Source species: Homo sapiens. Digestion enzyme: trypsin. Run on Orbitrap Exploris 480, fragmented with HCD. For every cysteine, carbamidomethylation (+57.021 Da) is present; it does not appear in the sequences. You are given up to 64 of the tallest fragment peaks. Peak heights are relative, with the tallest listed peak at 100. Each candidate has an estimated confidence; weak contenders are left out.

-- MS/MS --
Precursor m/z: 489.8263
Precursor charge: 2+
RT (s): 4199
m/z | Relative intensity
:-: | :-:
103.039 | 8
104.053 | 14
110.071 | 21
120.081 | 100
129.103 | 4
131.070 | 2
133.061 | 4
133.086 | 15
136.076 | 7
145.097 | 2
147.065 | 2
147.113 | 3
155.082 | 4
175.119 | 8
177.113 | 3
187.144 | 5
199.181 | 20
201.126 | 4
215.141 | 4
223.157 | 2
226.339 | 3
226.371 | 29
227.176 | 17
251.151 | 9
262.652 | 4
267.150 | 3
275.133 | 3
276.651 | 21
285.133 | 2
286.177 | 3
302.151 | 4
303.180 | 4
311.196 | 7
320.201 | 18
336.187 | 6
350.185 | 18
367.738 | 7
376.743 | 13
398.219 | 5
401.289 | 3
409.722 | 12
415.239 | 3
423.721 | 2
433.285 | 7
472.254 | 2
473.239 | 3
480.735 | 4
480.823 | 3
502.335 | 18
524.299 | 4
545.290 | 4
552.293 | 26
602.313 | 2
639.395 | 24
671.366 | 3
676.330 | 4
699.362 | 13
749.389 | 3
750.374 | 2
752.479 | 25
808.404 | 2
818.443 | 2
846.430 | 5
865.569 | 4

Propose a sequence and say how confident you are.
LLLHTLLR [near certain, 99%]

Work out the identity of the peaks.
110.07: H immonium; 175.12: y1; 199.18: a2; 227.18: b2; 311.20: y5-H2O²⁺; 320.20: y5²⁺; 367.74: y6-H2O²⁺; 376.74: y6²⁺; 401.29: y3; 433.29: y7²⁺; 480.82: precursor-H2O²⁺; 502.34: y4; 639.40: y5; 752.48: y6; 865.57: y7

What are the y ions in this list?
y1, y3, y4, y5, y6 and y7.

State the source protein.
Fatty acid synthase (FASN, P49327), residues 1342 to 1349.

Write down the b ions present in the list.
b2.

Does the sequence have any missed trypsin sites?
No missed sites.